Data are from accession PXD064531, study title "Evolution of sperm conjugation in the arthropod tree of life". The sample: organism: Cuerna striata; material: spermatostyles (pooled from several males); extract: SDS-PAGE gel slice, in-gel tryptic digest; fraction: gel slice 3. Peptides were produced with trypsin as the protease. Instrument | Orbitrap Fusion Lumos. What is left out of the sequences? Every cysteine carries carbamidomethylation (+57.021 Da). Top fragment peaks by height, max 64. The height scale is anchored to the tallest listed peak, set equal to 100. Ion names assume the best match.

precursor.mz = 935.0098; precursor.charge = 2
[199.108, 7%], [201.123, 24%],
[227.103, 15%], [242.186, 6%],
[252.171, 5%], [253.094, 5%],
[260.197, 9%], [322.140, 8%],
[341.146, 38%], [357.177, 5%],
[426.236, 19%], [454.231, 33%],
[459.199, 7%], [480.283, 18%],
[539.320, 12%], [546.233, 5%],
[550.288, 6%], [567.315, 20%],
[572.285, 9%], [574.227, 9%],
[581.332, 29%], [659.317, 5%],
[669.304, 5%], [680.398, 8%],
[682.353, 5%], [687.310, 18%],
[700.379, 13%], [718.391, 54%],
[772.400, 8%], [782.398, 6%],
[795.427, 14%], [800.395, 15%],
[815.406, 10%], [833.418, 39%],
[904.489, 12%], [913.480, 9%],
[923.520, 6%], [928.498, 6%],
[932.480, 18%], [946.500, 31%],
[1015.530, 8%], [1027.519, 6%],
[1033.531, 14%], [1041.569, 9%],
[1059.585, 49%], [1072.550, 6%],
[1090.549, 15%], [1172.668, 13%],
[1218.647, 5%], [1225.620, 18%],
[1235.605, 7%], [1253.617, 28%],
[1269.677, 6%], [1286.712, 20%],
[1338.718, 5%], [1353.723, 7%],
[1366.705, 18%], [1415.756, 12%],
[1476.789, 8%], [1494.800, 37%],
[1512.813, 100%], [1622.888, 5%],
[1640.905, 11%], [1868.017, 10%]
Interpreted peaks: y2+ (260.197), y4+ (480.283), y5+ (581.332), y6+ (718.391), y7+ (833.418), y8+ (946.500), y9+ (1059.585), y10+ (1172.668), y11+ (1286.712), y12+ (1415.756), y13+ (1512.813), y14+ (1640.905), b8+ (923.520), y2-H2O+ (242.186), y6-H2O+ (700.379), y7-H2O+ (815.406), y8-H2O+ (928.498), y9-H2O+ (1041.569), y11-NH3+ (1269.677), y13-H2O+ (1494.800), y14-H2O+ (1622.888), b10-H2O++ (567.315), a2+ (201.123), int PE-CO (199.108), int PE (227.103), int DH (253.094), int TGY (322.140), int PEN (341.146), int ENI (357.177), int PENI (454.231), int HTGY (459.199), int PENILI (680.398)
Peptide call: DLKPENILIDHTGYLK
Reliability: 90%
Alternative assignments: DLKPENILLDHTGYIK, probability 5%
The I/L forms fit the peaks equally well.
Theoretical neutral mass: 1868.0044 Da; Mass error: +0.4 ppm; Cleavages seen: 12 of 15; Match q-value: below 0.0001; Neutral mass: 1868.005 Da; Residues whose order the peaks leave open: D1-L2, G13-Y14, L15-K16